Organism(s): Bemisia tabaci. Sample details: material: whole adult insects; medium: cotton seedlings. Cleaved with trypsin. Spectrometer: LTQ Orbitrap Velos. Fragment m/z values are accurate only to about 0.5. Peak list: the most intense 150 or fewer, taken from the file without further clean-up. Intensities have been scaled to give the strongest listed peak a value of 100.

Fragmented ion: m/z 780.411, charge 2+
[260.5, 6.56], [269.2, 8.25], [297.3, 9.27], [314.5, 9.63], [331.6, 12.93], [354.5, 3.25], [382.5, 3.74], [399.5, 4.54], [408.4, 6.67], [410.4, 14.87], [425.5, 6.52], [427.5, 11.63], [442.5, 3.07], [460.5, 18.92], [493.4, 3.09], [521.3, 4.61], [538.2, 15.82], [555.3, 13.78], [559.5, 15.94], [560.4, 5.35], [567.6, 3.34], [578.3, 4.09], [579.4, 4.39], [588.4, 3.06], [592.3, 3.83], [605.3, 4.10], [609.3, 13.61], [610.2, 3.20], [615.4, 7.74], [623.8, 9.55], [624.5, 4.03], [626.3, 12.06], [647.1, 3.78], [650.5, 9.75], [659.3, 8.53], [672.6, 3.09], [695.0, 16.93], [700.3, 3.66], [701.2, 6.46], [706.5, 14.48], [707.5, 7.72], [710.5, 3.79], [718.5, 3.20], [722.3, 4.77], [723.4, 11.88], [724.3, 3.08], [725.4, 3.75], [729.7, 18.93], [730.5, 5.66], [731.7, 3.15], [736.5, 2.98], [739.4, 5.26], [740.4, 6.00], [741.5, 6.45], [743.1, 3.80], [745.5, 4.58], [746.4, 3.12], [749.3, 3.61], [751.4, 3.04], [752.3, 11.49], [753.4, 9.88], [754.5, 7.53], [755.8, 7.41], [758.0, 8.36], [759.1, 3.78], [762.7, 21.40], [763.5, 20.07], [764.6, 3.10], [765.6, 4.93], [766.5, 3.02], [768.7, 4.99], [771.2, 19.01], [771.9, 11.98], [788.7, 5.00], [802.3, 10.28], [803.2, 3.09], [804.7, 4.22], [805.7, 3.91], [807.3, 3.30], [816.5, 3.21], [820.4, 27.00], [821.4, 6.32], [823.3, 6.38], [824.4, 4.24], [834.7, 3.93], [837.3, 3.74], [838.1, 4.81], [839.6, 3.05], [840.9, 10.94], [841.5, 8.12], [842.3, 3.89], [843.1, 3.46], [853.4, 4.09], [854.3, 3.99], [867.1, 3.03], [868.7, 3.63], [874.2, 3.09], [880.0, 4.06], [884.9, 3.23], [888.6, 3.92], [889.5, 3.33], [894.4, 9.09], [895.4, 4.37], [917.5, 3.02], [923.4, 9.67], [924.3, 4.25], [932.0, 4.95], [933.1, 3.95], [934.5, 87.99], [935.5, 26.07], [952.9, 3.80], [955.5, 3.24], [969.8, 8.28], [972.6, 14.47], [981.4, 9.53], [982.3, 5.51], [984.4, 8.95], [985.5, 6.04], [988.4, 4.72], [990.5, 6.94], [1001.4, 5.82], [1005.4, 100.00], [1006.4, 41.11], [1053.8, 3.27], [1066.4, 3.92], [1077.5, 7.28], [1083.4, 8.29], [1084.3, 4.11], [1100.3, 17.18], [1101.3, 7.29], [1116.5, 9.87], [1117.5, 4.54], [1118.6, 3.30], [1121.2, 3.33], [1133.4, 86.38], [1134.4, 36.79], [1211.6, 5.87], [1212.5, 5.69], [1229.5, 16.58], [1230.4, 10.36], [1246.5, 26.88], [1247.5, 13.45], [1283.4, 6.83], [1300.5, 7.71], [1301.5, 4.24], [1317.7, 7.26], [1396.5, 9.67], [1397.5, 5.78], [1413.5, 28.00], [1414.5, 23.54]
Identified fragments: {"559.5": "y5", "706.5": "y6 +F", "820.4": "y7 +N", "934.5": "y8 +N", "1005.4": "y9 +A", "1133.4": "y10 +Q", "1246.5": "y11 +L", "623.8": "y11++", "1317.7": "y12 +A", "659.3": "y12++", "695.0": "y13++ +A", "555.3": "b6", "626.3": "b7 +A", "1001.4": "b10 +NNF", "1100.3": "b11 +V", "1229.5": "b12 +E", "1413.5": "b14 +AL", "802.3": "y7-H2O", "988.4": "y9-NH3", "1116.5": "y10-NH3", "538.2": "b6-NH3", "609.3": "b7-NH3", "722.3": "b8-H2O", "723.4": "b8-NH3", "837.3": "b9-NH3", "984.4": "b10-NH3", "1083.4": "b11-NH3", "1211.6": "b12-H2O", "1396.5": "b14-NH3", "771.2": "parent-H2O++", "560.4": "y5 M+1", "610.2": "b7-NH3 M+1", "707.5": "y6 M+1", "724.3": "b8-NH3 M+1", "803.2": "y7-H2O M+1", "821.4": "y7 M+1", "935.5": "y8 M+1", "985.5": "b10-NH3 M+1", "1006.4": "y9 M+1", "1084.3": "b11-NH3 M+1", "1101.3": "b11 M+1", "1117.5": "y10-NH3 M+1", "1134.4": "y10 M+1", "1230.4": "b12 M+1", "1247.5": "y11 M+1", "1397.5": "b14-NH3 M+1", "1414.5": "b14 M+1"}
Suggested sequence: GNAALQANNFVEALK
ID confidence: 0.99
Formula: C68H110N20O22
Backbone bonds with an ion: 12 of 14
Protein match: Stress-induced-phosphoprotein 1 (BEMITA_LOCUS11563, A0A9P0CD75)
Protein positions: 16-30
Taxon: Bemisia tabaci
Measured neutral mass: 1558.807 Da
Residues whose order the peaks leave open: G1-N2, A13-L14